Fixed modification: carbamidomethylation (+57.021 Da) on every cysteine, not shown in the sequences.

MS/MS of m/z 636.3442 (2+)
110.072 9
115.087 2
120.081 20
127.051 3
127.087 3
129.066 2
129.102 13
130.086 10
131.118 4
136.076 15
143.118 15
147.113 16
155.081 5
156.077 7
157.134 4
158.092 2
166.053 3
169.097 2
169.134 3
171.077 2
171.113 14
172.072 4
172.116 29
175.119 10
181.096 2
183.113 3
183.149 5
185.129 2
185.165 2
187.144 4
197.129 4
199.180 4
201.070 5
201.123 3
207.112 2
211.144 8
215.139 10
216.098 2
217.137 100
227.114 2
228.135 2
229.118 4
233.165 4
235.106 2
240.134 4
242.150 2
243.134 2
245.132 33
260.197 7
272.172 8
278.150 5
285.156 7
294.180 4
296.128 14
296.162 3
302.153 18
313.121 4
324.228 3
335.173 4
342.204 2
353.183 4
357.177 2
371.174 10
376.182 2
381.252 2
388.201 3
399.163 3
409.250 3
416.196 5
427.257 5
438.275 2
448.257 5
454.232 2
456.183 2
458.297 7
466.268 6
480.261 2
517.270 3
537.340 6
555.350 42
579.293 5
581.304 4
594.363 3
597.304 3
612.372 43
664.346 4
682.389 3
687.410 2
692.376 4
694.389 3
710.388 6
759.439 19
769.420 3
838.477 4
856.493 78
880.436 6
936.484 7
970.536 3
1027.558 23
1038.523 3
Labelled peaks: y1 +K (147.113), y2 +L (260.197), y4 +PT (458.297), y5 +P (555.350), y6 +G (612.372), y7 +F (759.439), y8 +P (856.493), y9 +N (970.536), y10 +G (1027.558), b2 +ML (245.132), b3 +G (302.153), b4 +N (416.196), y1-H2O (129.102), y1-NH3 (130.086), y5-H2O (537.340), y6-H2O (594.363), y8-H2O (838.477), a2 (217.137), a4 (388.201), GP-CO internal (127.087), LG-CO internal (143.118), GP internal (155.081), LG internal (171.113), GN internal (172.072), TL-CO internal (187.144), TL-H2O internal (197.129), TL internal (215.139), PPT-H2O internal (278.150), LGN internal (285.156), PPT internal (296.162), GPPT internal (353.183), PFGPPT internal (597.304), Imm-F (120.081)
Suggested sequence: MLGNPFGPPTLK
Match confidence: 0.99
Alternative assignments: none close
Modified residues: none
Elemental formula: C59H94N14O15S
Calculated monoisotopic mass: 1270.6744 Da
Mass error: -0.4 ppm
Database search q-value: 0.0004
Measured neutral mass: 1270.674 Da

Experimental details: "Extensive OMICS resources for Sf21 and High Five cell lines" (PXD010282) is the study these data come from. The study's record names Spodoptera frugiperda and Trichoplusia ni. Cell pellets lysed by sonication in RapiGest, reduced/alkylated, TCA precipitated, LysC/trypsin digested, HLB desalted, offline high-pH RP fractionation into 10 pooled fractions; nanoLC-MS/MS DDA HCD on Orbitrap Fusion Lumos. Sample conditions: strain: Sf21; material: cells; extract: tryptic peptides, high pH reversed-phase prefractionated; method: MaxQuant Andromeda peak list, HCD FTMS. The protease here was trypsin. Peaks come from MaxQuant's processed lists, in which most multiply charged fragments are given as 1+.